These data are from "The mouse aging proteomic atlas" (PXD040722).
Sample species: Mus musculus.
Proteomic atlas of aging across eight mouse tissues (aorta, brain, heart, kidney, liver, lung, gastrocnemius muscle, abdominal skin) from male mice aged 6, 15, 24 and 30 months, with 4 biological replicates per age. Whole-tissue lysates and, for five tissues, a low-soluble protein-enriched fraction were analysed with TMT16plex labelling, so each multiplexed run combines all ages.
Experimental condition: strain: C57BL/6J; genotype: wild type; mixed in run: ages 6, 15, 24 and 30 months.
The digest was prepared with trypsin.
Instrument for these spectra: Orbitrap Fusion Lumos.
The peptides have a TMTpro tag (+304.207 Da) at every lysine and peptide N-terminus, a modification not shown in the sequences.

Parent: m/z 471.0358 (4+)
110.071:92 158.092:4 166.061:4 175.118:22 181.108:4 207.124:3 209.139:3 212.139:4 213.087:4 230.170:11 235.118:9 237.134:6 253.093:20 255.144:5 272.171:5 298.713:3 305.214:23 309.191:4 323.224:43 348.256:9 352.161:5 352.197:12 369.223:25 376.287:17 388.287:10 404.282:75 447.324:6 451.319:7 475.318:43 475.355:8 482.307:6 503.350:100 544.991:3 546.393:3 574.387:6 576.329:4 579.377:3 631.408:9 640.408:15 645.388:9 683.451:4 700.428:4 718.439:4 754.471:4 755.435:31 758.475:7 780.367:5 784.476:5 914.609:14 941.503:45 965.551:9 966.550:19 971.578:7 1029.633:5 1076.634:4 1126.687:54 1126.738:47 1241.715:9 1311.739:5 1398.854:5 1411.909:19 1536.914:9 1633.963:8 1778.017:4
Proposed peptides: {"VVHDPDKLPPR": 0.99}
PTMs: only the fixed ones
Elemental formula: C73[13C]14H143N19[15N]4O22
Calculated monoisotopic mass: 1880.1129 Da
Share of listed intensity explained: 60%
Cleavages seen: 10 of 10
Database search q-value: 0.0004
From protein: Mitochondrial inner membrane protein OXA1L (Oxa1l, Q8BGA9)
Residues: 343-353
Measured neutral mass: 1880.114 Da
Stretches of unproven order: none
Fragment assignments:
110.071 92 Imm-H
158.092 4 y(1)-NH3
166.061 4 none
175.118 22 y(1)
181.108 4 none
207.124 3 none
209.139 3 int VH-CO
212.139 4 none
213.087 4 int DP
230.170 11 none
235.118 9 none
237.134 6 int VH
253.093 20 int HD
255.144 5 y(2)-NH3
272.171 5 y(2)
298.713 3 none
305.214 23 intact tag
309.191 4 none
323.224 43 none
348.256 9 none
352.161 5 int VHD
352.197 12 y(3)-NH3
369.223 25 y(3)
376.287 17 a(1)
388.287 10 none
404.282 75 b(1)
447.324 6 none
451.319 7 none
475.318 43 none
475.355 8 a(2)
482.307 6 y(4)
503.350 100 b(2)
544.991 3 none
546.393 3 int KL
574.387 6 none
576.329 4 none
579.377 3 none
631.408 9 none
640.408 15 b(3)
645.388 9 int PDK
683.451 4 none
700.428 4 none
718.439 4 none
754.471 4 none
755.435 31 b(4)
758.475 7 int PDKL
780.367 5 none
784.476 5 none
914.609 14 y(5)
941.503 45 none
965.551 9 none
966.550 19 none
971.578 7 none
1029.633 5 y(6)
1076.634 4 none
1126.687 54 y(7)
1126.738 47 none
1241.715 9 y(8)
1311.739 5 none
1398.854 5 none
1411.909 19 none
1536.914 9 none
1633.963 8 none
1778.017 4 none